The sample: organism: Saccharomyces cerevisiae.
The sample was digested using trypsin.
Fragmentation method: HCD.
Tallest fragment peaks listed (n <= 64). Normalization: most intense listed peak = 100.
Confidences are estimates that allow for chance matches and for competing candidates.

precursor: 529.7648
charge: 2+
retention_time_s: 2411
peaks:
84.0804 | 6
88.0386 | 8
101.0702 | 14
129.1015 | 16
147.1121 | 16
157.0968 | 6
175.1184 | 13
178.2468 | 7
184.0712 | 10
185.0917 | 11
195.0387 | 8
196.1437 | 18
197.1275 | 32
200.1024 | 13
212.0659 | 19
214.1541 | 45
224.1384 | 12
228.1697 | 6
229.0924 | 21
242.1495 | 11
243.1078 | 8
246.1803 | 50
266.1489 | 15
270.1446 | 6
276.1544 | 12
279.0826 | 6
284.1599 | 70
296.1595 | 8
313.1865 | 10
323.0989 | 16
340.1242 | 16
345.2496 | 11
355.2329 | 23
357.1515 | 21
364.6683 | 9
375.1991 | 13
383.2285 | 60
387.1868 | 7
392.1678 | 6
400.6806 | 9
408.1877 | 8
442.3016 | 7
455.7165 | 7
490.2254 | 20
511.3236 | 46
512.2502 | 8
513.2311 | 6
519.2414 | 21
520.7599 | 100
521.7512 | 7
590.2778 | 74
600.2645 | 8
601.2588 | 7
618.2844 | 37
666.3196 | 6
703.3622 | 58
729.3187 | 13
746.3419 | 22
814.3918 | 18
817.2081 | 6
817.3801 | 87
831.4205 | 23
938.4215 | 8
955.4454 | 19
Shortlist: {"QIAQQDAER": 0.99}
Monoisotopic mass: 1057.5152 Da | Precursor error: -0.2 ppm | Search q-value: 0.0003 | Neutral mass: 1057.515 Da
Identified fragments:
  88.0386 imm. D
  101.0702 a1
  175.1184 y1
  214.1541 a2
  224.1384 b2-H2O
  242.1495 b2
  296.1595 b3-NH3
  313.1865 b3
  364.6683 y6-H2O 2+
  375.1991 y3
  400.6806 y7-NH3 2+
  490.2254 y4
  520.7599 p-H2O 2+
  601.2588 y5-NH3
  618.2844 y5
  666.3196 b6-H2O
  729.3187 y6-NH3
  746.3419 y6
  817.3801 y7
Further peaks fit a co-eluting peptide: NNQIANEEK (2+, m/z 530.26): y1 147.1121, b2 229.0924, y2 276.1544, b3 357.1515, y4 519.2414, y5 590.2778, y6 703.3622, y7 831.4205